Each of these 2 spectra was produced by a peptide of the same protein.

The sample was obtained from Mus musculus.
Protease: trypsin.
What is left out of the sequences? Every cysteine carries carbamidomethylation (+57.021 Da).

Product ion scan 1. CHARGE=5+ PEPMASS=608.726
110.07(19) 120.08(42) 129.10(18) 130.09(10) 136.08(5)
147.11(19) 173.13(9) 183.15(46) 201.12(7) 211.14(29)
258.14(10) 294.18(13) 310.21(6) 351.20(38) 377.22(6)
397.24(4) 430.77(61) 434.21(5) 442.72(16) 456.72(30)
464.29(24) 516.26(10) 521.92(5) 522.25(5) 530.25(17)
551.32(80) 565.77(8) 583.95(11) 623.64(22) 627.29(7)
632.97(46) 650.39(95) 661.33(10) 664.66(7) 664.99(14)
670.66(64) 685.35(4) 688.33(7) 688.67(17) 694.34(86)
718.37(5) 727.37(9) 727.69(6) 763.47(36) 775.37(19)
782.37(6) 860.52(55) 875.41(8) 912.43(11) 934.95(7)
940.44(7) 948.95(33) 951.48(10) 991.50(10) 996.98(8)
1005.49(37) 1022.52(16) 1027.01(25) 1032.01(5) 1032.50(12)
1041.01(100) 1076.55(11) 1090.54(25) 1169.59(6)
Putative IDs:
#1 EDRFLNHFANYRWFLAVPLVSLGFK (0.99)
Annotated peaks:
110.07 → immonium H
120.08 → immonium F
129.10 → y1-H2O
130.09 → y1-NH3
136.08 → immonium Y
147.11 → y1
173.13 → internal SL-CO
183.15 → internal PL-CO
201.12 → internal SL
211.14 → internal PL
258.14 → internal SLG
294.18 → y2
310.21 → internal VPL
351.20 → y3
397.24 → internal PLVS
430.77 → y8++
434.21 → internal NYR
456.72 → b7++
464.29 → y4
521.92 → b12+++
522.25 → b12+++ isotope
530.25 → b8++
551.32 → y5
565.77 → b9++
583.95 → b13+++
632.97 → b14+++
650.39 → y6
661.33 → b5
670.66 → b15+++
694.34 → b16+++
727.37 → b17+++
763.47 → y7
775.37 → b6
782.37 → b12++
860.52 → y8
875.41 → b13++
912.43 → b7
940.44 → b14-NH3++
948.95 → b14++
996.98 → b15-NH3++
1005.49 → b15++
1032.01 → b16-H2O++
1032.50 → b16-NH3++
1041.01 → b16++
1090.54 → b17++

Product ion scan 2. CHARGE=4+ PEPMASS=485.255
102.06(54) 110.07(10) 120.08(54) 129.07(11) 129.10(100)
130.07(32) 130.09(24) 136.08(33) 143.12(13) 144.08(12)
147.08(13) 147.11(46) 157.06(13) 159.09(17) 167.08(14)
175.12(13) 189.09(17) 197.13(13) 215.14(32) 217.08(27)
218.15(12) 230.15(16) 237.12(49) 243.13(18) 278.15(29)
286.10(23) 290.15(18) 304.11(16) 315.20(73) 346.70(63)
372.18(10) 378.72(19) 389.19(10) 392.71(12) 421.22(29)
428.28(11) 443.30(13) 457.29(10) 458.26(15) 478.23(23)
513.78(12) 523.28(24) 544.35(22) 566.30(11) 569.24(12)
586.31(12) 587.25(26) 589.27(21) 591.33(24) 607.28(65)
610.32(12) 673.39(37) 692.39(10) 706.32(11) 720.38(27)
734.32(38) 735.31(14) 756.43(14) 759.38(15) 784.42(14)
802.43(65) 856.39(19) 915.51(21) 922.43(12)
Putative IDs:
#1 TYRWLSSEIEETKPAK (0.99)
Annotated peaks:
102.06 → immonium E
129.10 → y1-H2O
130.09 → y1-NH3
136.08 → immonium Y
147.11 → y1
159.09 → immonium W
218.15 → y2
237.12 → a2
286.10 → internal SSE-H2O
304.11 → internal SSE
315.20 → y3
372.18 → internal EIE
392.71 → y7-H2O++
421.22 → b3
443.30 → y4
458.26 → y8++
513.78 → y9-H2O++
544.35 → y5
566.30 → y10++
673.39 → y6
692.39 → a5
720.38 → b5
784.42 → y7-H2O
802.43 → y7
915.51 → y8

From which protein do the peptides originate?
NADH dehydrogenase [ubiquinone] 1 alpha subcomplex subunit 9, mitochondrial (Ndufa9, Q9DC69).

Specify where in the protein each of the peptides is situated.
EDRFLNHFANYRWFLAVPLVSLGFK (210-234), TYRWLSSEIEETKPAK (358-373).

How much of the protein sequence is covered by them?
Of the 377 residues in the protein, the peptides cover 41, or 11%.